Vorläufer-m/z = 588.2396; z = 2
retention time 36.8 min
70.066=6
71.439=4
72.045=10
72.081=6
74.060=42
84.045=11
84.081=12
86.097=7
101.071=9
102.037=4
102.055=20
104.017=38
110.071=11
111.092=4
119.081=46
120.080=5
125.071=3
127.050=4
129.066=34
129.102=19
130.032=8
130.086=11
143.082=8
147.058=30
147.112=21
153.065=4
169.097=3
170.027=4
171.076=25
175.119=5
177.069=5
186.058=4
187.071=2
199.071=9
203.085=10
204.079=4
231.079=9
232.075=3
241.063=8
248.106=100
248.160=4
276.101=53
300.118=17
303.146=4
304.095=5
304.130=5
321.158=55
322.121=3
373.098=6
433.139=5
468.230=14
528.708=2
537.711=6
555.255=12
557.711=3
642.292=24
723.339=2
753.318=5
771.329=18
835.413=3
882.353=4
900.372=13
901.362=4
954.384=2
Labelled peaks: 74.06 = a(1), 84.05 = imm(E-H2O), 84.08 = imm(K-NH3), 102.06 = imm(E), 120.08 = imm(F), 129.10 = y(1)-H2O, 130.09 = y(1)-NH3, 147.11 = y(1), 248.11 = a(2), 276.10 = b(2), 303.15 = y(2)-H2O, 304.10 = int C(+71.04)E, 304.13 = y(2)-NH3, 321.16 = y(2), 322.12 = int FC(+71.04), 433.14 = int C(+71.04)EE, 468.23 = y(3), 528.71 = y(8)-H2O++, 537.71 = y(8)++, 555.26 = y(4), 642.29 = y(5), 753.32 = y(6)-H2O, 771.33 = y(6), 882.35 = y(7)-H2O, 900.37 = y(7)
First choice: TC(+71.04)EESSFC(+71.04)K, secure
PTMs: propionamide on C2 and propionamide on C8
Monoisotopic mass: 1174.4635 Da
Precursor error: +1.0 ppm
Cleavages seen: 8 of 8
Protein match: Neutral alpha-glucosidase AB (GANAB, Q14697)
Location: 40-48
Precursor neutral mass: 1174.465 Da
Order not shown by the fragments: none

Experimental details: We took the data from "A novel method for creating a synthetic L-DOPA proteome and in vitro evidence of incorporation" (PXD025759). Sample from Homo sapiens. Recorded for this sample: strain: SH-SY5Y; material: cell lysate tryptic digest (pooled, untreated cells); treatment: none (unconverted control digest); dose: none. Protease: trypsin. Instrument | Q Exactive.